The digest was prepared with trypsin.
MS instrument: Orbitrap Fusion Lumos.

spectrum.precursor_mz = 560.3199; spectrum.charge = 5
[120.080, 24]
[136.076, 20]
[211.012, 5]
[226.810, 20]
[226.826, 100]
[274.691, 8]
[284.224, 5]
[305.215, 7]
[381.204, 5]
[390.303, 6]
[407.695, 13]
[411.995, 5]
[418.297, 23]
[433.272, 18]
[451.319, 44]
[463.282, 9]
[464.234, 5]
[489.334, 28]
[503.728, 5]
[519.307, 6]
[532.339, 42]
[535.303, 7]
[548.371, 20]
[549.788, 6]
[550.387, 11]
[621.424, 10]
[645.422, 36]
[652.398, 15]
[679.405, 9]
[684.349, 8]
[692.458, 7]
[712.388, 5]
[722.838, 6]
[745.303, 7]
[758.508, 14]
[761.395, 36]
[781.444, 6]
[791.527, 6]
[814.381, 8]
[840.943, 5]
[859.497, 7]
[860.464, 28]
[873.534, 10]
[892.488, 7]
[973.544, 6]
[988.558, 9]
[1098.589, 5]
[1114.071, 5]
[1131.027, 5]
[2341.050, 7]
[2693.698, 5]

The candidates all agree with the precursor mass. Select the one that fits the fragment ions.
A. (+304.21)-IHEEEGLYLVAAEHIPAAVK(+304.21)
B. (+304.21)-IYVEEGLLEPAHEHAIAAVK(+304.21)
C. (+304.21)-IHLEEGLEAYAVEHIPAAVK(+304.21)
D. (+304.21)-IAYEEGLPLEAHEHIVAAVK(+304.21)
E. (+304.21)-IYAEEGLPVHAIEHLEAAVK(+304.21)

D, (+304.21)-IAYEEGLPLEAHEHIVAAVK(+304.21).

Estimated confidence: near certain, 99%
Fragment annotation: Imm-Y (136.076), tag ion (305.215), a1 (390.303), b1 (418.297), y1 (451.319), b2 (489.334), y2 (550.387), y3 (621.424), b3 (652.398), y4 (692.458), b4 (781.444), y5 (791.527), y13++ (859.497)